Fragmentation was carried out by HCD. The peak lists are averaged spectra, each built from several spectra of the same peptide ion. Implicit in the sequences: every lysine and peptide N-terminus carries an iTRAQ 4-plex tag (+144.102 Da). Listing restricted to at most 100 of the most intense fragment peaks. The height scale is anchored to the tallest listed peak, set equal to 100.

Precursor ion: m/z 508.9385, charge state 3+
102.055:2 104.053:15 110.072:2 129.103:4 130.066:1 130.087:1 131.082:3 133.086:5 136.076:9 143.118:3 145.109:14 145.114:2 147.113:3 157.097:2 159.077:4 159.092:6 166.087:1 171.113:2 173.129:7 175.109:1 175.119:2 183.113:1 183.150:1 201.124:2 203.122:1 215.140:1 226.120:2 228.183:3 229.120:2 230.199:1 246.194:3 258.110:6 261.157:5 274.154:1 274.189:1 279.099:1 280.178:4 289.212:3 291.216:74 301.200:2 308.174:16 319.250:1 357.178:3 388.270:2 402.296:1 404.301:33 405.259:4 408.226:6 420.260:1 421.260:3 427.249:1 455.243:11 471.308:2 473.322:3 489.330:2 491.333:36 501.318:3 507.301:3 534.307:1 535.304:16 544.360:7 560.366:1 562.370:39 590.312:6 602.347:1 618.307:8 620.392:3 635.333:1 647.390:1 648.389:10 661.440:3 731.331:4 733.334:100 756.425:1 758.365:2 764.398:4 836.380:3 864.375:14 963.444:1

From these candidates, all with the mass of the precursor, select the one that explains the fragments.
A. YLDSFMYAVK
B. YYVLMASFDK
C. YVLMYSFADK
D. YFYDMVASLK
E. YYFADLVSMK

D: YFYDMVASLK.

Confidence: very high
Interpreted peaks: [(733.334, "b4"), (291.216, "y1"), (562.370, "y4"), (491.333, "y3"), (404.301, "y2"), (308.174, "b1"), (104.053, "immonium M"), (864.375, "b5"), (145.109, "intact tag"), (455.243, "b2"), (136.076, "immonium Y"), (618.307, "b3"), (544.360, "y4-H2O"), (173.129, "internal-SL-CO"), (590.312, "a3"), (280.178, "a1"), (159.077, "internal-AS"), (661.440, "y5"), (836.380, "a5"), (131.082, "internal-AS-CO"), (143.118, "internal-VA-CO"), (473.322, "y3-H2O"), (171.113, "internal-VA"), (201.124, "internal-SL"), (963.444, "b6"), (279.099, "internal-YD"), (427.249, "a2"), (183.113, "internal-SL-H2O"), (274.189, "y1-NH3")]